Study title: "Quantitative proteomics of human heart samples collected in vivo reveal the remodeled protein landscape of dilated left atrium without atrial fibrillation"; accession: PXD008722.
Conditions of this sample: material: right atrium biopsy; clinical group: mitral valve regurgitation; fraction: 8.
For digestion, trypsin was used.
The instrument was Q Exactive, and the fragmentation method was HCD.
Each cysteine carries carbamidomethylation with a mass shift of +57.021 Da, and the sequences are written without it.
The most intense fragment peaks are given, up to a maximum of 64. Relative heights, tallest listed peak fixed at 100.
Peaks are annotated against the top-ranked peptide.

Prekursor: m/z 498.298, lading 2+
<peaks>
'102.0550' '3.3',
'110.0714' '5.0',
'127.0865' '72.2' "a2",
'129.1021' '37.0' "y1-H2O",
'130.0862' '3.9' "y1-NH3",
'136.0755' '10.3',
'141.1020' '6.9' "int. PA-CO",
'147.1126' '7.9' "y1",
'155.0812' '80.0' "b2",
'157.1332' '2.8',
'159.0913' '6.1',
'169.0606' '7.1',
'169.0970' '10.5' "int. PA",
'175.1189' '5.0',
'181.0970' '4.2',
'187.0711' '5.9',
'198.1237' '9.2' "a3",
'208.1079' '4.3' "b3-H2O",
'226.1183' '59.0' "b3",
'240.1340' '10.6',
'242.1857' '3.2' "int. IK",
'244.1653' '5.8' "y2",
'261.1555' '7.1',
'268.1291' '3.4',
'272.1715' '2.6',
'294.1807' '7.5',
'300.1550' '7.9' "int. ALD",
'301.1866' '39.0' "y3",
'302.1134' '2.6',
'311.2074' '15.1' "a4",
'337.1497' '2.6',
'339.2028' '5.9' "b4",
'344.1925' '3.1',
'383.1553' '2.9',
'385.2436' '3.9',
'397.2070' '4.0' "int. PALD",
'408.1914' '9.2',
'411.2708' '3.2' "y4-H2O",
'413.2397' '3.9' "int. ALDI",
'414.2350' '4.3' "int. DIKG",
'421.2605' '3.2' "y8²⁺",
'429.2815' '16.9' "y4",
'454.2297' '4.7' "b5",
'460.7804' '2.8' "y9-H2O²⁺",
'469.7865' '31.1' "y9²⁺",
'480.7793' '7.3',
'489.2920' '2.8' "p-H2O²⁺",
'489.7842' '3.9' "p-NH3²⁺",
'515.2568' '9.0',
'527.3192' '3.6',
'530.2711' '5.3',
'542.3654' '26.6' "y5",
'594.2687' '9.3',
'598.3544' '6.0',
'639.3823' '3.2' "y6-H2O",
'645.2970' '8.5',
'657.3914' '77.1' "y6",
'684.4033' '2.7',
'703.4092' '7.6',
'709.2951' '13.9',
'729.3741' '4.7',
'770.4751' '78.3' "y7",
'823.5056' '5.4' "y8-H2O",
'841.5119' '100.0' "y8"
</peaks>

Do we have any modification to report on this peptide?
Negative.

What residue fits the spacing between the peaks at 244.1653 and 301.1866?
A residue mass of 57.0215, that of glycine (G), matches the observed gap of 57.0213.

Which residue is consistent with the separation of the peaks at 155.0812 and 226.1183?
Difference 71.0371, in line with alanine (A) (residue mass 71.0371).

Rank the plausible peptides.
GPALDIKGPK (very strong)

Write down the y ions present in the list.
y1, y2, y3, y4, y5, y6, y7, y8 and y9.

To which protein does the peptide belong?
Neuroblast differentiation-associated protein AHNAK (AHNAK, Q09666), residues 3250 to 3259.

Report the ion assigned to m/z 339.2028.
The peak at m/z 339.2028 is the ion b4, which here means the first 4 residues (GPAL), charge 1+.